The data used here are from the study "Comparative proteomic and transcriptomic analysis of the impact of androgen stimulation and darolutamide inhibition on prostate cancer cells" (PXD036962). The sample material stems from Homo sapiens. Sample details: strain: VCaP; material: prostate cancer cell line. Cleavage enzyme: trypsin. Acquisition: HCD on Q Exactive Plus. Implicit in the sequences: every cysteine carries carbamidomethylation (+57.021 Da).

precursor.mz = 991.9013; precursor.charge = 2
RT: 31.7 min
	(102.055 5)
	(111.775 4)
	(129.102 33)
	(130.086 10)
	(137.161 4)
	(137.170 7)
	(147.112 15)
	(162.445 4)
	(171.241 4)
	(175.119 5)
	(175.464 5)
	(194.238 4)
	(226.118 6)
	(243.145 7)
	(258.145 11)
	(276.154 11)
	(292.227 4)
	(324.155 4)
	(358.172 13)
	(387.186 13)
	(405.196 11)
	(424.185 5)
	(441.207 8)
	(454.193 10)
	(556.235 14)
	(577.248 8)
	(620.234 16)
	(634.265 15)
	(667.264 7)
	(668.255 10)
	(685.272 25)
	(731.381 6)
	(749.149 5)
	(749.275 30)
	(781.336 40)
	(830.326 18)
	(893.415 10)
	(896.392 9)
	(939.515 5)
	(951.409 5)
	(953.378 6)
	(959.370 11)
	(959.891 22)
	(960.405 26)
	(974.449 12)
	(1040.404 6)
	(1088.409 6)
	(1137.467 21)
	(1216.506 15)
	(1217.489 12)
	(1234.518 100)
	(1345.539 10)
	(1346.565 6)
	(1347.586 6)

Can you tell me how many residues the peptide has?
Residues: 18.

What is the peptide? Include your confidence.
KNDM[Oxidation]DEPPSGDFGGDEEK 99%

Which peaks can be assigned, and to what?
E immonium	102.055
y1-18	129.102
y1-17	130.086
y1	147.112
b2-17	226.118
b2	243.145
y2-18	258.145
y2	276.154
int EPP	324.155
b3	358.172
y3-18	387.186
y3	405.196
b4-64	441.207
int PPSGD	454.193
b5-64	556.235
y5	577.248
b5	620.234
y6	634.265
b6-64	685.272
b6	749.275
y7	781.336
y9	953.378
y10	1040.404
y11	1137.467
y12-18	1216.506
y12-17	1217.489
y12	1234.518
y13-18	1345.539

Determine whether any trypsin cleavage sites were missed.
The chain stayed uncut after K1, which makes 1.

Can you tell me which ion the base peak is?
Ion: y12. m/z: 1234.518. Corresponds to the last 12 residues (PPSGDFGGDEEK), charge 1+.

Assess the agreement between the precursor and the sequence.
The calculated m/z equals 991.8996; accordingly, the error equals +1.7 ppm.